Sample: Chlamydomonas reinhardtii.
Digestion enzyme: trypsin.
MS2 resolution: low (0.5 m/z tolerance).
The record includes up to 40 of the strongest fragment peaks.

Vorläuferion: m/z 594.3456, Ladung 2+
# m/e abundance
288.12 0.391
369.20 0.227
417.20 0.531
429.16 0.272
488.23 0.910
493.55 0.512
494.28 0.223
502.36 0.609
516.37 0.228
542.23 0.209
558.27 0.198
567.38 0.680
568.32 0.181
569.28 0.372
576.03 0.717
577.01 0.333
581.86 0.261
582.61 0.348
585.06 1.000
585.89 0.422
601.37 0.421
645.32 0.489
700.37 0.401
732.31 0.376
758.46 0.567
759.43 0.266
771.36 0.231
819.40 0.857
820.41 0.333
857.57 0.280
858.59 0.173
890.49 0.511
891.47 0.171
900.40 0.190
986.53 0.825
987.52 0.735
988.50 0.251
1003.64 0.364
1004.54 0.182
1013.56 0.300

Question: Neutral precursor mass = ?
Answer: The calculation (m/z − 1.00728) × 2 returns 1186.677 Da.

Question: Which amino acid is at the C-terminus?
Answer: Arginine [R].

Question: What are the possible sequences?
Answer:
* LALASMIAEIR: 99%

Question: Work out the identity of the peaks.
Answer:
585.06  precursor-H2O++
488.23  y4
819.40  y7
502.36  y9++
417.20  y3
890.49  y8
601.37  y5
700.37  b7
288.12  y2
732.31  y6
569.28  b6-H2O
1003.64  y9
820.41  y7 isotope
1013.56  b10
771.36  b8
369.20  b4
900.40  b9
1004.54  y9 isotope
891.47  y8 isotope

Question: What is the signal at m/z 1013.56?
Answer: The peak at m/z 1013.56 comes from b10, that is, the first 10 residues (LALASMIAEI), charge 1+.

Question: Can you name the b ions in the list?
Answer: b4, b7, b8, b9 and b10.